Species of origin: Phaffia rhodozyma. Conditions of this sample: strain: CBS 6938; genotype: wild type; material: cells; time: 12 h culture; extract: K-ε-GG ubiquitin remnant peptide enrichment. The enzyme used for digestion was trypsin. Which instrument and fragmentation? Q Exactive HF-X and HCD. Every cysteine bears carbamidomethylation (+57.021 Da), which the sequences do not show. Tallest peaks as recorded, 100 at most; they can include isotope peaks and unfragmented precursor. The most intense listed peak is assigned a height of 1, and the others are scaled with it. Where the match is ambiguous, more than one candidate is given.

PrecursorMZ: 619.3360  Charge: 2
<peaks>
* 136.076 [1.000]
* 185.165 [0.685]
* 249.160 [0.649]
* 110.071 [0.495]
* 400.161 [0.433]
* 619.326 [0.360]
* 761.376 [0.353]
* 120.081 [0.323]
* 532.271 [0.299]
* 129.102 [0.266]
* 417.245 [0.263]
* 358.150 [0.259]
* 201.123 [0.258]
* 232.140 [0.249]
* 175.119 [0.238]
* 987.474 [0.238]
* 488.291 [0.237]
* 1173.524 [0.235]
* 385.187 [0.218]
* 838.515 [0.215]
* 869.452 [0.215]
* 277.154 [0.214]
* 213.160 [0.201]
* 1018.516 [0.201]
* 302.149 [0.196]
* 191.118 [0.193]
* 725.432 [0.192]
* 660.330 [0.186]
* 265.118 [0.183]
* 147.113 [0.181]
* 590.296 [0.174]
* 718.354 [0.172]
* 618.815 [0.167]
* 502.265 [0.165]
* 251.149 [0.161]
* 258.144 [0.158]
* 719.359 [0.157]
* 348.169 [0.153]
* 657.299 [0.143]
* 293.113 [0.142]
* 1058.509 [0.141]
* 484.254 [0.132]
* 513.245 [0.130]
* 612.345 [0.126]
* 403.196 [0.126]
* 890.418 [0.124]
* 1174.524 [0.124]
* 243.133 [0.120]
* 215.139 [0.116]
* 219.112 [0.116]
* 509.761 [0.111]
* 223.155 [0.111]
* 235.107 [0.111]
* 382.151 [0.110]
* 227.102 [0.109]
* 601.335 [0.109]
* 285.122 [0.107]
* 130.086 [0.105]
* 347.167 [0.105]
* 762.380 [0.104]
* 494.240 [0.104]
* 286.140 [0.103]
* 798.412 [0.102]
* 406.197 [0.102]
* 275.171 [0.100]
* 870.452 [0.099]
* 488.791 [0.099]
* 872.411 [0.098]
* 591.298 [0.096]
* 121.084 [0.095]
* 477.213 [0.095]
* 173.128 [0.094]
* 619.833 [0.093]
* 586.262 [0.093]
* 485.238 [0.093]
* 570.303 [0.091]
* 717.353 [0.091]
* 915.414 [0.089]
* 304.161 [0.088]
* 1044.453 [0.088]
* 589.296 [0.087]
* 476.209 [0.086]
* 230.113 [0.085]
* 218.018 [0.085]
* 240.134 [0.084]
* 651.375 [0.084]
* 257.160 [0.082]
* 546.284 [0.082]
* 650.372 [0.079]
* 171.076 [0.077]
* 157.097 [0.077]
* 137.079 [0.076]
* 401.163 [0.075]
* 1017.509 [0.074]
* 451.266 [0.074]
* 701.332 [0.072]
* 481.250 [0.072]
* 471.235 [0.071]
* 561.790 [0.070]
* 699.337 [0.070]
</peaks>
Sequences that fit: {"DFHLLSHLQK": "99%"}
Modified residues: none; Elemental formula: C57H88N16O15; Calculated monoisotopic mass: 1236.6615 Da; Precursor mass error: -3.3 ppm; Bond coverage: 6 of 9; Protein match: Nucleolar protein 2 (A0A0F7SMA3); Position in protein: 498-507; Taxon: Phaffia rhodozyma; Order not fixed by the main ion series: D1-F2, S6-L8
Fragment matches:
147.113	y1
275.171	y2
612.345	y5
725.432	y6
838.515	y7
488.291	y8(2+)
400.161	b3
513.245	b4
546.284	b9(2+)
129.102	y1-18
130.086	y1-17
257.160	y2-18
258.144	y2-17
382.151	b3-18
235.107	a2
110.071	imm. H
120.081	imm. F
401.163	b3 M+1
488.791	y8(2+) M+1
Probably mixed in: IVYGHLDAPETQDIER/3 at m/z 619.31, with y1 175.119, b2 213.160, y2 304.161, y3 417.245, y4 532.271, b5 570.303, y5 660.330, y6 761.376, b7 798.412, b8 869.452, y7 890.418, y8 987.474, y9 1058.509